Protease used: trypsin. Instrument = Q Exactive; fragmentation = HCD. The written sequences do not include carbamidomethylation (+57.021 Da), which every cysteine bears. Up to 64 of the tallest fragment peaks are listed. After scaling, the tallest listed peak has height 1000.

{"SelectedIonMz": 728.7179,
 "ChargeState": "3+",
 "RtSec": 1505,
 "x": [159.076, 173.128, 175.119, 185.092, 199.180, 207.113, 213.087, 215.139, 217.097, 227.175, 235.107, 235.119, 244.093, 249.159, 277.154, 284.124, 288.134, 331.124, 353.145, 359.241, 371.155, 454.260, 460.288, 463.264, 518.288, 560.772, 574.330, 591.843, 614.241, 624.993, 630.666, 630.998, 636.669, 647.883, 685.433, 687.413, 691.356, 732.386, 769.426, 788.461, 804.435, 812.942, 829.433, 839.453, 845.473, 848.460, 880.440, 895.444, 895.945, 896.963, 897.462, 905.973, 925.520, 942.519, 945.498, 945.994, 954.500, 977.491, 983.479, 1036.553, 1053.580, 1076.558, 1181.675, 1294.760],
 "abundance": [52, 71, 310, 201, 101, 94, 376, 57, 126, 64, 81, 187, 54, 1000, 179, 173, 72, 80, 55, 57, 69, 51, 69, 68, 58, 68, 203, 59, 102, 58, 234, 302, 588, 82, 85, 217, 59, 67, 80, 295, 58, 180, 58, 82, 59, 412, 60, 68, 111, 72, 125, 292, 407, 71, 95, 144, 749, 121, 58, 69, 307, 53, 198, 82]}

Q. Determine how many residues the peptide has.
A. Length: 19 residues.

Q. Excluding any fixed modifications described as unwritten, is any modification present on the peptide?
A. None.

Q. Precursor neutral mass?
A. 2183.132 Da, from (m/z − 1.00728) × 3.

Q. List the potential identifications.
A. LYPDASNELKQHTLNTAIR
Reliability: very high, 99%
Other contenders: none in contention

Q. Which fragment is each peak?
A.
internal-AS 159.076
y1+ 175.119
internal-PD-CO 185.092
internal-PD 213.087
internal-TL 215.139
internal-NE 244.093
a2+ 249.159
b2+ 277.154
internal-PDA 284.124
internal-SNE 331.124
y3+ 359.241
internal-PDAS 371.155
y8-H2O++ 454.260
y4+ 460.288
y8++ 463.264
y9-H2O++ 518.288
y5+ 574.330
internal-PDASNE 614.241
y17+++ 636.669
y11++ 647.883
y6+ 687.413
y13++ 769.426
y7+ 788.461
y14-NH3++ 804.435
y14++ 812.942
y15-H2O++ 839.453
y15++ 848.460
y16-H2O++ 896.963
y16-NH3++ 897.462
y16++ 905.973
y8+ 925.520
y17-H2O++ 945.498
y17-NH3++ 945.994
y17++ 954.500
y9-NH3+ 1036.553
y9+ 1053.580
y10+ 1181.675
y11+ 1294.760